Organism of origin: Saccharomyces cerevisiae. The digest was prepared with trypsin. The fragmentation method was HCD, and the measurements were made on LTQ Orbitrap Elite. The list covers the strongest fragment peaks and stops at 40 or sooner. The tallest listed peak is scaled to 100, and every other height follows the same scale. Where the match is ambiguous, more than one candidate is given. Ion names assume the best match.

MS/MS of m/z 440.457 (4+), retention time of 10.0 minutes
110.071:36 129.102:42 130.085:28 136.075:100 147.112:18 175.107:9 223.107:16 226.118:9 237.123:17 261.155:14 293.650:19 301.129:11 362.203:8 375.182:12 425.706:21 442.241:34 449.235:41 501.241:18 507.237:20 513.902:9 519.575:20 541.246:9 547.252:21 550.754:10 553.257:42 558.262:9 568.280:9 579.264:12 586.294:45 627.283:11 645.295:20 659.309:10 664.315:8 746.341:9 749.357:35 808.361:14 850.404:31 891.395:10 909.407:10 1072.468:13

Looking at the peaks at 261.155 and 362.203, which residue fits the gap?
A residue mass of 101.048, that of threonine (T), matches the observed gap of 101.048.

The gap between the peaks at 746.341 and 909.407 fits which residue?
The distance between the peaks is 163.066, which fits the residue mass of tyrosine (Y), 163.063.

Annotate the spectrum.
y1 147.112
y2 261.155
y3 362.203
y4 449.235
y5 586.294
y5^2+ 293.650
y6 749.357
y6^2+ 375.182
y7 850.404
y7^2+ 425.706
y8^2+ 507.237
y9^2+ 550.754
y10^2+ 579.264
y13^3+ 519.575
y14^3+ 553.257
b6 659.309
b7 746.341
b8 909.407
y1-H2O 129.102
y1-NH3 130.085
y5-H2O 568.280
b8-H2O 891.395
a2 175.107
internal-YH 301.129
internal-TRQD 501.241
imm. H 110.071
imm. Y 136.075

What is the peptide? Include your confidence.
TTRQDGSYTYHSTNK
Est. probability: 99%

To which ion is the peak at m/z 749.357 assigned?
The peak at m/z 749.357 is assigned to y6, which represents the last 6 residues (YHSTNK), charge 1+.

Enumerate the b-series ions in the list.
b6, b7 and b8.

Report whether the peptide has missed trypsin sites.
The chain stayed uncut after R3, which makes 1.

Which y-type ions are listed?
y1, y2, y3, y4, y5, y6, y7, y8, y9, y10, y13 and y14.